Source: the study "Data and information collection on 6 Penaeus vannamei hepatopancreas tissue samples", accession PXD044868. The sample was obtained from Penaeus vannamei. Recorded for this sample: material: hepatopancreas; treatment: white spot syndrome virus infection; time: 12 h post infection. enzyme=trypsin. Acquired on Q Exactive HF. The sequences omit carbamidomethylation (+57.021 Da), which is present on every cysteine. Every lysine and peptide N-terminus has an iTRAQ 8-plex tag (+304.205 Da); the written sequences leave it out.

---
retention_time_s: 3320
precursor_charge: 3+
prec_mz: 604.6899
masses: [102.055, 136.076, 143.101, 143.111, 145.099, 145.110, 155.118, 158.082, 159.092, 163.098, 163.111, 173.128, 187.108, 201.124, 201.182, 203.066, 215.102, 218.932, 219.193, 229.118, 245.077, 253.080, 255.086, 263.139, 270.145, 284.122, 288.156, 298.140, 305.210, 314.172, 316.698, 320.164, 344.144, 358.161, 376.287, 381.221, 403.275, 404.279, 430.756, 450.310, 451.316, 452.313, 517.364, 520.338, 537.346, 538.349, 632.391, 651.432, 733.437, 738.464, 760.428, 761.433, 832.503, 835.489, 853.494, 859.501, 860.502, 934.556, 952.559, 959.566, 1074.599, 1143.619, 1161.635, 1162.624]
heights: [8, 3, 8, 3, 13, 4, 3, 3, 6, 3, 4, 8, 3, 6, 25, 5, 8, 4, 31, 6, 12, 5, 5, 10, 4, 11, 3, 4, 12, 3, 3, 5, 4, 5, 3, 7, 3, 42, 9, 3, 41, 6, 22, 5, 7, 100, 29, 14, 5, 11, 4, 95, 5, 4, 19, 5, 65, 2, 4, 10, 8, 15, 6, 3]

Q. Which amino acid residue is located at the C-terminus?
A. Lysine, symbol K.

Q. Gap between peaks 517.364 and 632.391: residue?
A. The spacing of 115.027 matches aspartate (D), whose residue mass is 115.027.

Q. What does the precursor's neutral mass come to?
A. Result 1811.048 Da; calc: (m/z − 1.00728) × 3.

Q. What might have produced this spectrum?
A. VIDEVVDSLSK
Estimated probability: 0.99

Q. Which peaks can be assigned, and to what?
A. 451.316 is y1, 538.349 is y2, 651.432 is y3, 738.464 is y4, 853.494 is y5, 952.559 is y6, 404.279 is b1, 517.364 is b2, 632.391 is b3, 761.433 is b4, 860.502 is b5, 959.566 is b6, 1074.599 is b7, 1161.635 is b8, 520.338 is y2-H2O, 835.489 is y5-H2O, 934.556 is y6-H2O, 1143.619 is b8-H2O, 376.287 is a1, 733.437 is a4, 832.503 is a5, 173.128 is int SL-CO, 187.108 is int VD-CO, 201.124 is int SL, 203.066 is int DS, 215.102 is int VD, 229.118 is int ID, 245.077 is int DE, 270.145 is int SLS-H2O, 288.156 is int SLS, 314.172 is int VVD, 344.144 is int DEV, 358.161 is int IDE, 102.055 is imm E, 305.210 is tag ion

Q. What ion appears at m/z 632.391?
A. The ion at m/z 632.391 is b3, corresponding to the first 3 residues (VID), charge 1+.

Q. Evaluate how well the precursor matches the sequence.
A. m/z calculated: 604.6907. Resulting error: -1.3 ppm.